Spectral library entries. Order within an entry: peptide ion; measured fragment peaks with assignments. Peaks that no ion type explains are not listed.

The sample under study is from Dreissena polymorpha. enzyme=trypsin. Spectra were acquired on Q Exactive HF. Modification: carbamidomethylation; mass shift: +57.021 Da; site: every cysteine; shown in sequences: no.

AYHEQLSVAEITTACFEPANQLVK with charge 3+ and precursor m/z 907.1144
(197.128, 15.7) internal-IT-H2O
(201.086, 15.8) internal-AE
(215.138, 15.2) internal-IT
(283.140, 12.8) internal-PAN
(372.166, 12.3) b3
(411.199, 20.8) internal-PANQ
(437.146, 10.9) internal-CFE
(501.208, 12.6) b4
(524.280, 15.4) internal-PANQL
(564.765, 14.4) b10^2+
(623.348, 12.3) internal-PANQLV
(629.266, 14.9) b5
(742.352, 28.3) b6
(769.457, 100.0) y7
(811.371, 13.6) b7-H2O
(829.381, 16.9) b7
(898.495, 36.9) y8
(910.442, 28.5) b8-H2O
(928.452, 25.1) b8
(999.487, 28.6) b9
(1045.566, 33.3) y9
(1128.532, 74.9) b10
(1205.604, 39.0) y10
(1241.628, 16.6) b11
(1276.630, 15.6) y11
(1377.674, 11.6) y12
Match confidence: secure, 99%

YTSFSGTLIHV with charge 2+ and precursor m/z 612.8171
(86.097, 34.2) imm L/I
(110.072, 46.6) imm H
(120.081, 22.3) imm F
(136.076, 100.0) imm Y
(187.144, 59.4) internal-TL-CO
(207.113, 19.4) internal-SF-CO
(215.139, 6.8) internal-TL
(235.108, 8.0) internal-SF
(237.122, 51.9) a2
(247.108, 24.0) b2-H2O
(251.150, 8.8) internal-IH
(255.145, 79.7) y2
(265.118, 15.3) b2
(334.140, 15.4) b3-H2O
(359.192, 6.4) internal-SGTL
(368.230, 14.9) y3
(639.383, 7.5) y6
(726.418, 16.7) y7
(873.480, 6.2) y8
(960.515, 16.4) y9
Match confidence: secure, 99%

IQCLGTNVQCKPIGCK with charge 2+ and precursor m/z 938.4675
(129.103, 27.5) y1-H2O
(133.043, 9.5) imm C(cam)
(147.113, 9.2) y1
(225.124, 17.8) b2-NH3
(242.150, 80.6) b2
(246.127, 32.2) internal-CL-CO
(274.120, 9.3) internal-CL
(289.096, 8.0) internal-QC
(289.130, 9.8) y2-H2O
(307.142, 8.3) y2
(364.166, 65.1) y3
(402.182, 78.4) b3
(574.302, 100.0) y5
(702.391, 32.2) y6
(817.893, 21.1) y14^2+
(862.431, 31.3) y7
(973.460, 25.6) y8-NH3
(990.485, 29.0) y8
(1089.552, 26.7) y9
(1203.593, 22.8) y10
(1304.647, 19.6) y11
(1344.647, 14.8) y12-NH3
(1361.672, 76.1) y12
(1474.751, 26.2) y13
(1634.771, 27.8) y14
Match confidence: secure, 99%

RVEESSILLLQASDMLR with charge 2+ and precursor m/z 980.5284
(157.108, 8.1) y1-H2O
(158.092, 4.1) y1-NH3
(175.119, 47.6) y1
(271.175, 7.2) y2-NH3
(385.217, 11.8) b3
(419.243, 61.9) y3
(514.263, 12.7) b4
(801.409, 9.1) b7
(914.502, 13.5) b8
(933.479, 9.6) y8
(971.531, 25.8) precursor-H2O^2+
(972.018, 100.0) precursor-NH3^2+
(1027.589, 21.1) b9
(1046.574, 9.8) y9
(1140.656, 13.1) b10
(1159.651, 10.6) y10
(1268.722, 7.1) b11
(1446.791, 15.7) y13
(1541.824, 52.6) b14
(1575.828, 10.4) y14
(1704.889, 4.3) y15
(1785.932, 12.1) b16
(1803.952, 10.8) y16
Match confidence: secure, 99%